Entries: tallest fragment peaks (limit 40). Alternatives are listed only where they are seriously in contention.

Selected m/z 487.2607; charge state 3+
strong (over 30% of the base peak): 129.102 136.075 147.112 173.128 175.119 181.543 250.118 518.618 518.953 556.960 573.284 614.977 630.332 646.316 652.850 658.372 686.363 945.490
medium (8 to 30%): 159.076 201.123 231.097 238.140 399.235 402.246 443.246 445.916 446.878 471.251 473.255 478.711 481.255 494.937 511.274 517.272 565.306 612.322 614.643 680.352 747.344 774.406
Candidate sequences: {"RLEC(+71.04)LKEDVQR": 0.90}
Modified residues: propionamide on C4
Molecular formula: C60H106N20O20S
Mass error: -0.7 ppm
Matched intensity: 26%
Organism: Homo sapiens
Order not shown by the fragments: R1-E3, V9-Q10
Marked peaks: {"175.12": "y1+", "402.25": "y3+", "517.27": "y4+", "646.32": "y5+", "774.41": "y6+", "399.24": "b3+", "573.28": "b4+", "686.36": "b5+", "658.37": "a5+", "481.26": "prec-H2O+++"}

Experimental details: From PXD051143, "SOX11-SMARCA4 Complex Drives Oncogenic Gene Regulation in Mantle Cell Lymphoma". Sample from Homo sapiens. Experimental condition: strain: JVM2; material: nuclear protein extract; genotype: BioID2-SOX11 fusion; treatment: doxycycline 0.1 ug/mL and biotin 50 uM; time: 24 h; extract: streptavidin pull-down of biotinylated proteins. Enzyme: trypsin. How were the spectra acquired? On Orbitrap Fusion Lumos, using HCD.